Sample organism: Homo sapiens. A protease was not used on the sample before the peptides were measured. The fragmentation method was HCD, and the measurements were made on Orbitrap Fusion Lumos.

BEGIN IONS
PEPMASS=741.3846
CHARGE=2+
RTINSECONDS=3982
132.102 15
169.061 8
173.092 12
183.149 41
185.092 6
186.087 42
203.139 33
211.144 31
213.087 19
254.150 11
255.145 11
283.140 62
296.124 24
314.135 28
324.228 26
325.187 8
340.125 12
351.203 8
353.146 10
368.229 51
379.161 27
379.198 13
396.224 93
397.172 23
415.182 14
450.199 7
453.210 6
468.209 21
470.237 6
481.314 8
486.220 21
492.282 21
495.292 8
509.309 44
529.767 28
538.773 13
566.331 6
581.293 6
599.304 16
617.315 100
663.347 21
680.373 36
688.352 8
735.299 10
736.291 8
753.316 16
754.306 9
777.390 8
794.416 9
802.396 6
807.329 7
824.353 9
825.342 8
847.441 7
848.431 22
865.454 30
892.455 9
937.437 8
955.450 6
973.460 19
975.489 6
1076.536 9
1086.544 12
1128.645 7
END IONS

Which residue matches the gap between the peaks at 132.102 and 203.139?
The gap equals 71.037 and corresponds to alanine (A), which has a residue mass of 71.037.

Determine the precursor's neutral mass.
1480.755 Da, i.e. (m/z − 1.00728) × 2.

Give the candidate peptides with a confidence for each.
ANPIIGNGGAPDTTAL
Confidence: 0.99

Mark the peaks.
  132.10 y1+
  203.14 y2+
  617.32 y6+
  688.35 y7+
  802.40 y9+
  973.46 y11+
  1086.54 y12+
  186.09 b2+
  283.14 b3+
  396.22 b4+
  509.31 b5+
  566.33 b6+
  680.37 b7+
  794.42 b9+
  865.45 b10+
  599.30 y6-H2O+
  955.45 y11-H2O+
  169.06 b2-NH3+
  379.20 b4-NH3+
  492.28 b5-NH3+
  663.35 b7-NH3+
  777.39 b9-NH3+
  847.44 b10-H2O+
  848.43 b10-NH3+
  255.15 a3+
  368.23 a4+
  481.31 a5+
  173.09 internal TA
  183.15 internal PI-CO
  185.09 internal PD-CO
  211.14 internal PI
  213.09 internal PD
  296.12 internal PDT-H2O
  314.14 internal PDT
  324.23 internal PII
  325.19 internal NPI
  415.18 internal PDTT
  486.22 internal PDTTA
  495.29 internal PIIGN

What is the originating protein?
Carbamoyl-phosphate synthase [ammonia], mitochondrial (CPS1, P31327), residues 97 to 112.

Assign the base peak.
m/z 617.315: y6+, the last 6 residues (PDTTAL), charge 1+.

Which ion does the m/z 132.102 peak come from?
m/z 132.102 is assigned as y1+, that is, the last residue (L), charge 1+.

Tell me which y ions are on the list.
y1, y2, y6, y7, y9, y11 and y12.